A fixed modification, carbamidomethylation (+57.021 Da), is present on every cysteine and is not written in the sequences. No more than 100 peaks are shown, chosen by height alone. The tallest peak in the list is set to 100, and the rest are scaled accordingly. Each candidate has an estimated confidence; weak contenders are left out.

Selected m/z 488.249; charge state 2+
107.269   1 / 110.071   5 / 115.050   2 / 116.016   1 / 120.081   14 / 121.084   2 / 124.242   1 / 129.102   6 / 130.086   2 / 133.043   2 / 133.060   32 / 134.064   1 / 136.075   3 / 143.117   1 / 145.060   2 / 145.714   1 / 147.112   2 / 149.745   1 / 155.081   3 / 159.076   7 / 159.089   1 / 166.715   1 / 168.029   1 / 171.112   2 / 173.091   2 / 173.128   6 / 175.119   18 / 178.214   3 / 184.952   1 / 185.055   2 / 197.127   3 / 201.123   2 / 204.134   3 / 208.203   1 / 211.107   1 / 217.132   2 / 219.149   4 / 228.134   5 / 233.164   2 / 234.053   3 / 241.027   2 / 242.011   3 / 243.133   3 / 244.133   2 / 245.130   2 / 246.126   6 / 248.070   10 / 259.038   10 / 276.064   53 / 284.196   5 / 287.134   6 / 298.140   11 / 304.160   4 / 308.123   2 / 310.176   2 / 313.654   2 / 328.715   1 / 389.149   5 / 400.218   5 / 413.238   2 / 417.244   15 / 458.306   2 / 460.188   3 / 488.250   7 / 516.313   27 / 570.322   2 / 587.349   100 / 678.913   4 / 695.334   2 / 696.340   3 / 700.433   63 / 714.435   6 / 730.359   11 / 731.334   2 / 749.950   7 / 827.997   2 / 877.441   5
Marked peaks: 175.119 (y1+); 304.160 (y2+); 417.244 (y3+); 516.313 (y4+); 587.349 (y5+); 700.433 (y6+); 276.064 (b2+); 389.149 (b3+); 460.188 (b4+); 287.134 (y2-NH3+); 400.218 (y3-NH3+); 570.322 (y5-NH3+); 248.070 (a2+); 488.250 (precursor++); 143.117 (internal AV-CO); 171.112 (internal AV); 243.133 (internal LE); 284.196 (internal IAV); 413.238 (internal AVLE); 133.043 (imm. C(cam))
Potential peptides:
  DCIAVLER, probability 0.99
Chemical formula: C40H70N12O14S
Intensity explained: 61%
Backbone bonds with an ion: 6 of 7
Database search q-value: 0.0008
Observed mass: 974.483 Da
Order not shown by the fragments: D1-C2

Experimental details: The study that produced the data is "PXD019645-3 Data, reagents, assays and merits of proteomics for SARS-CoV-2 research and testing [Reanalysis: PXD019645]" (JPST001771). Digestion protease: trypsin. Data acquired on Orbitrap Fusion Lumos.